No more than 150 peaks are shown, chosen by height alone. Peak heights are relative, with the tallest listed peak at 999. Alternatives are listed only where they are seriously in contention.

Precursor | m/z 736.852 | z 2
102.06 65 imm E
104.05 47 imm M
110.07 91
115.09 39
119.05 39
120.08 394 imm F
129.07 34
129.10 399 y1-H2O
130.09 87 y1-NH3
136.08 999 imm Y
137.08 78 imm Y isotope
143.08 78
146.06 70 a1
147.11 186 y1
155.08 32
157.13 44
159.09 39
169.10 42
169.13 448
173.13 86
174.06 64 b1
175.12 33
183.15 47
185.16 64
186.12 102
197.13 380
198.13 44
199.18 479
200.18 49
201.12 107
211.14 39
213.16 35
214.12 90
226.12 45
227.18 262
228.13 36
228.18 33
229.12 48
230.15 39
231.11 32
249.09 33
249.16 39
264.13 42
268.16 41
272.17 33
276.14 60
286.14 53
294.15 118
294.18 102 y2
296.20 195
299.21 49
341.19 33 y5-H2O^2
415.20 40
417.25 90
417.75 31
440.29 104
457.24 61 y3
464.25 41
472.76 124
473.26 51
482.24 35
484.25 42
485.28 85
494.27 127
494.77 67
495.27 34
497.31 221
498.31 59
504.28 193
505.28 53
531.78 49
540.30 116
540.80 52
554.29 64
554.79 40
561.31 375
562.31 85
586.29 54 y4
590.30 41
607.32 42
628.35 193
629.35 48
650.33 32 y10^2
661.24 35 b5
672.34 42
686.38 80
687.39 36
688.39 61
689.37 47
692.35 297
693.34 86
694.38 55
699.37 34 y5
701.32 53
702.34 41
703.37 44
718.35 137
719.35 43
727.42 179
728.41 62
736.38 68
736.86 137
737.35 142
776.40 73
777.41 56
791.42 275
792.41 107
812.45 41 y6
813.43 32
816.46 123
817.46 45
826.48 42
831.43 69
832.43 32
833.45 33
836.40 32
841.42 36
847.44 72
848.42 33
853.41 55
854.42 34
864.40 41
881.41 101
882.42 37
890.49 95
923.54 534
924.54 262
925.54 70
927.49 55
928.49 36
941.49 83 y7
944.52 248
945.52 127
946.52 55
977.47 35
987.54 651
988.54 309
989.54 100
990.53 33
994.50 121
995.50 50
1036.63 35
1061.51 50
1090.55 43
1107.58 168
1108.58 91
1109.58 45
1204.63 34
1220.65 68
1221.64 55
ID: (+42.01)-MDDKELIEYFK, high
Formula: C67H101N13O22S
Cleavages seen: 8 of 10
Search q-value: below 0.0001
From protein: Translation initiation factor eIF2B subunit alpha (EIF2B1, Q14232)
Taxon: Homo sapiens
Precursor neutral mass: 1471.689 Da

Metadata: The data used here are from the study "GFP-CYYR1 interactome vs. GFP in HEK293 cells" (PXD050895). Species sampled: Homo sapiens. Sample details: strain: HEK293; material: cell lysate; extract: GFP-Trap affinity pull-down. The proteins were cleaved with trypsin. Instrument: Q Exactive HF-X (fragmentation by HCD).